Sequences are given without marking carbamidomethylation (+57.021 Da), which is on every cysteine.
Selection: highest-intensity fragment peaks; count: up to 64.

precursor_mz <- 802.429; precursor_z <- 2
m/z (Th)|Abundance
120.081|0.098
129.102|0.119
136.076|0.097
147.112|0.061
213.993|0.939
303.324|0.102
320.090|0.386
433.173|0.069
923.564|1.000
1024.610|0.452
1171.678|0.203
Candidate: GDM(+15.99)LFTPPGITGLIR
P(correct): 0.90
Other possibilities: nothing close
Molecular formula: C72H118N18O21S; Theoretical neutral mass: 1602.8440 Da; Explained intensity: 63%; Backbone bonds with an ion: 4 of 14; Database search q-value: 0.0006; Source protein: DNA translocase FtsK (NAMH_1357, B9L5W2); Position in protein: 590-604; Neutral mass: 1602.843 Da; Order not fixed by the main ion series: G1-M3, P7-R15
Peak assignments: imm F 120.081; b3 320.090; b4 433.173; y9 923.564; y10 1024.610; y11 1171.678

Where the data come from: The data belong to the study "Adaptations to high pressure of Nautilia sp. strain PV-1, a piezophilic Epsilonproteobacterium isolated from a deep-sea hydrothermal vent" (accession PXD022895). Sample organism: Nautilia sp. PV-1. Experimental condition: strain: PV-1; material: cells; genome: NZ_CP026530. Enzyme used for proteolysis: trypsin. Measured on Q Exactive HF.